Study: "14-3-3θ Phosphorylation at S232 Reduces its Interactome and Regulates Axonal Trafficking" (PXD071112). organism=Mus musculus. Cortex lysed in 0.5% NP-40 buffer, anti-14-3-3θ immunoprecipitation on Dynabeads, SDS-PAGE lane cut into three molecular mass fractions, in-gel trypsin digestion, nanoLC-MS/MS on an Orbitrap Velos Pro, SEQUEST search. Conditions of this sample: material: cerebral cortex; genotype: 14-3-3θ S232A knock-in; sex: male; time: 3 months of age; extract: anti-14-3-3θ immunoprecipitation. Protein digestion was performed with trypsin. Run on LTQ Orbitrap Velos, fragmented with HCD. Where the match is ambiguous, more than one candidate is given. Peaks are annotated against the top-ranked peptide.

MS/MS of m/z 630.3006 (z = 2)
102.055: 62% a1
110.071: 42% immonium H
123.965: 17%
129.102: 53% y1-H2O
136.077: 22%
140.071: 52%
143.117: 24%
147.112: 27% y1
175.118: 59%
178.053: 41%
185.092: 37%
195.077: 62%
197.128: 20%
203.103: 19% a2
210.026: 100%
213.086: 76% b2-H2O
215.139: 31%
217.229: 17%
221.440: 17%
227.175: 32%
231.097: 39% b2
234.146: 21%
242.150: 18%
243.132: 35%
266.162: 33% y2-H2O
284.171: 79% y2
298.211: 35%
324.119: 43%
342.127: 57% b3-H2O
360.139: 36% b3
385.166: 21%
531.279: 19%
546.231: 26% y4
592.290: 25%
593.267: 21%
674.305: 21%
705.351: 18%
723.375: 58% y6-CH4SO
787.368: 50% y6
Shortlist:
1. ETEILQM[Oxidation]DHK	very high
Modifications: oxidation on M7
Molecular formula: C52H86N14O20S
Backbone bonds with an ion: 6 of 9
Observed mass: 1258.587 Da
Order not fixed by the main ion series: E1-T2, L5-Q6, M7-D8